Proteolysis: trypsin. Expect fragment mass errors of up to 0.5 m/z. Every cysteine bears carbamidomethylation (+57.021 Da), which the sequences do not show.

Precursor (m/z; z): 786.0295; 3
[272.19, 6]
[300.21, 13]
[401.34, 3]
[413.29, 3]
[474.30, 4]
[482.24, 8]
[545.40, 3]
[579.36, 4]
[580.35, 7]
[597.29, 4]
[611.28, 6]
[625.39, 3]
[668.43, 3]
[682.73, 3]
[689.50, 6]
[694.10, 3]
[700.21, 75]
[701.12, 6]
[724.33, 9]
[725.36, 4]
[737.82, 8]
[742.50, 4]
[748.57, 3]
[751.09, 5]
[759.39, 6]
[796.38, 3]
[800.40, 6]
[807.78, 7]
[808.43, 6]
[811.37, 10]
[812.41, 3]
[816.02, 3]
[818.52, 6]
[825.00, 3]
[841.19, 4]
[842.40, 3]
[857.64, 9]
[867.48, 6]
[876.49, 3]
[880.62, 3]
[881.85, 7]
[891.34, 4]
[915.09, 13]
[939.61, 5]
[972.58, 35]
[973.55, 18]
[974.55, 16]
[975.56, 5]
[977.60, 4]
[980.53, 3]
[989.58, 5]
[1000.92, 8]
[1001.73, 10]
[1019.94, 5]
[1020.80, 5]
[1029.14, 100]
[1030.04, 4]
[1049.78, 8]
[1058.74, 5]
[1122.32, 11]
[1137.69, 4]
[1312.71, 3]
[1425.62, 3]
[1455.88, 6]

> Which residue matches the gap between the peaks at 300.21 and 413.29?
The peaks are 113.08 apart, matching leucine or isoleucine (L/I) with residue mass 113.08.

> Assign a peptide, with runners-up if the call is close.
IWLDDVNCSGKEQSLEFCR
Confidence: 0.99
Alternative assignments: none

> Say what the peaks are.
y17²⁺ = 1029.14, b12-H2O²⁺ = 700.21, y16²⁺ = 972.58, b2 = 300.21, y15²⁺ = 915.09, y18²⁺ = 1122.32, y6 = 811.37, y5 = 724.33, y14²⁺ = 857.64, y3 = 482.24, a2 = 272.19, y4 = 611.28, y12²⁺ = 751.09, y5 isotope = 725.36, y6 isotope = 812.41, b5-H2O = 625.39, b3 = 413.29